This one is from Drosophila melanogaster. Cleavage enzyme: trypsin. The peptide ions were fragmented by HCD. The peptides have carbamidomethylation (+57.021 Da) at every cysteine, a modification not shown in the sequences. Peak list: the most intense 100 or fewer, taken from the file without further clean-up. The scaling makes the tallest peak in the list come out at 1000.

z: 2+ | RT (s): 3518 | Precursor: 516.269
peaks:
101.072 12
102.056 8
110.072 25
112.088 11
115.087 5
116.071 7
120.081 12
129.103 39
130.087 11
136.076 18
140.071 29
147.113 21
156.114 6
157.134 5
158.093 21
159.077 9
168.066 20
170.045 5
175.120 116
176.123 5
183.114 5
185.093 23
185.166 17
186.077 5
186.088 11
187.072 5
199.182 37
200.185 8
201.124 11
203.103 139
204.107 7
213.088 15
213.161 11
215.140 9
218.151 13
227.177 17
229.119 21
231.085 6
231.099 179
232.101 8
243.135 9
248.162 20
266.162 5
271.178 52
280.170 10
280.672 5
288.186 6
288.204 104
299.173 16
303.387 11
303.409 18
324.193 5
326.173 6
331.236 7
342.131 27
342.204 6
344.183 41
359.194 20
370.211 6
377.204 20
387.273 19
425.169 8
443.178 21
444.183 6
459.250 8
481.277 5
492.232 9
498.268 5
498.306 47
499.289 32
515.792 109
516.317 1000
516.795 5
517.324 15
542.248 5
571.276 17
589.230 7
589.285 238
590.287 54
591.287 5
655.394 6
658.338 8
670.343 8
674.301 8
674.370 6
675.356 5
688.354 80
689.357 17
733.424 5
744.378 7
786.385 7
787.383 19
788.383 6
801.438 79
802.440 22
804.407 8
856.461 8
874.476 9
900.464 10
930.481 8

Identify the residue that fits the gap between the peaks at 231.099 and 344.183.
The peaks are 113.084 apart, matching leucine or isoleucine (L/I) with residue mass 113.084.

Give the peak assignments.
147.11 y1
248.16 y2
377.20 y3
492.23 y4
589.29 y5
688.35 y6
801.44 y7
930.48 y8
231.10 b2
344.18 b3
129.10 y1-18
130.09 y1-17
359.19 y3-18
571.28 y5-18
670.34 y6-18
213.09 b2-18
326.17 b3-18
203.10 a2
185.17 internal IV-28
213.16 internal IV
215.14 internal EI-28
243.14 internal EI
324.19 internal EIV-18
342.13 internal PDE
342.20 internal EIV
443.18 internal PDET
102.06 imm E
204.11 a2 M+1
232.10 b2 M+1
444.18 internal PDET M+1
590.29 y5 M+1
591.29 y5 M+2
689.36 y6 M+1
802.44 y7 M+1

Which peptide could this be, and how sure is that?
TEIVPDETK, confident, 99%

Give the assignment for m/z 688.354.
The peak at m/z 688.354 is y6: the last 6 residues (VPDETK), charge 1+.

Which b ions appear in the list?
b2 and b3.

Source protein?
SD06635p (CG10962, Q95R56), residues 200 to 208 (other genes whose proteins hold it: 1).

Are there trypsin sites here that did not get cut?
Zero missed sites.